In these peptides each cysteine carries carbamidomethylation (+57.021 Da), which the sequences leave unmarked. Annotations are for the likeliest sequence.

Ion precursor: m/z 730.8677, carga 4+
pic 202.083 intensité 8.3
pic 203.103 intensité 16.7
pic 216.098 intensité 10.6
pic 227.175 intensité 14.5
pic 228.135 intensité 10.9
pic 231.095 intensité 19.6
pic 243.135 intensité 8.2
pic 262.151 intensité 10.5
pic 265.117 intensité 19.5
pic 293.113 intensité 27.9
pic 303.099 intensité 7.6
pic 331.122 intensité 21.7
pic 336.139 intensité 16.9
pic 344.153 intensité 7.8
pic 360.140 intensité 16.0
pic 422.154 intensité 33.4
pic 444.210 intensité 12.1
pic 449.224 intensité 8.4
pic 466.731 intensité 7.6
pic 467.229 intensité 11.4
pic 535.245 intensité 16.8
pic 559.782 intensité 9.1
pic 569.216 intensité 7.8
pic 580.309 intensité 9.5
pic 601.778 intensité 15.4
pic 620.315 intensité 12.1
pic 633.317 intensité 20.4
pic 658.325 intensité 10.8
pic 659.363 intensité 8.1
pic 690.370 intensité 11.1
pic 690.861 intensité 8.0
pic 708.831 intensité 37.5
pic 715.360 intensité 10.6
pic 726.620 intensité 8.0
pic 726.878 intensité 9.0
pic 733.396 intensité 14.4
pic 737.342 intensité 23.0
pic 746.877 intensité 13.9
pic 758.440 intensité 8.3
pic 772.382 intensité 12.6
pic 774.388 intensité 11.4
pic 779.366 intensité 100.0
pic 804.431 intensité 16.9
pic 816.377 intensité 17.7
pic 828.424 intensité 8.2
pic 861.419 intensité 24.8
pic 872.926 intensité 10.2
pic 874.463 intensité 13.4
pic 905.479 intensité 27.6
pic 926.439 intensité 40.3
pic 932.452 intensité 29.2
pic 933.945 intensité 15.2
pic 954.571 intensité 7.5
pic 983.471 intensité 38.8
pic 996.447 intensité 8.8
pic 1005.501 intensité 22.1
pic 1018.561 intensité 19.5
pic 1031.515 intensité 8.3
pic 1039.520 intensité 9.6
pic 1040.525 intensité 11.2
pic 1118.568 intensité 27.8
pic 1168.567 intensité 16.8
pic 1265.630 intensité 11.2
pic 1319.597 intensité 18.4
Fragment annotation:
  467.229 y3
  580.309 y4
  774.388 y6
  861.419 y7
  932.452 y8
  466.731 y8^2+
  1031.515 y9
  1118.568 y10
  559.782 y10^2+
  1265.630 y11
  633.317 y11^2+
  746.877 y13^2+
  231.095 b2
  360.140 b3
  715.360 b6
  601.778 b10^2+
  658.325 b11^2+
  828.424 b14^2+
  203.103 a2
  726.620 prec-NH3^4+
  216.098 internal-ASG
Peptide matches:
1. TEEVKQEKDDIINIFSVASGHLYER	99%
Modified residues: none; Molecular formula: C128H202N34O44; Calculated mass: 2919.4614 Da; Error: -6.7 ppm; Explained intensity: 28%; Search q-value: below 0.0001; Residues whose order the peaks leave open: T1-E2, V4-Q6, E7-D10, N13-I14, G20-H21, Y23-R25
Further peaks fit a co-eluting peptide: YEELFPAFSDSR, charge 2, m/z 730.83; its peaks: y2 262.151, b2 293.113, b3 422.154, y7 779.366, y8 926.439, y9 1039.520, y10 1168.567

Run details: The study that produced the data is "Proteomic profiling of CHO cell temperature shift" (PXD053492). Sample: Cricetulus griseus. Sample details: strain: CHO-K1 (monoclonal antibody producing); material: cells; medium: SFM-II; treatment: 37 °C (no shift). Peptides were generated by digestion with trypsin. Run on Orbitrap Eclipse, fragmented with HCD.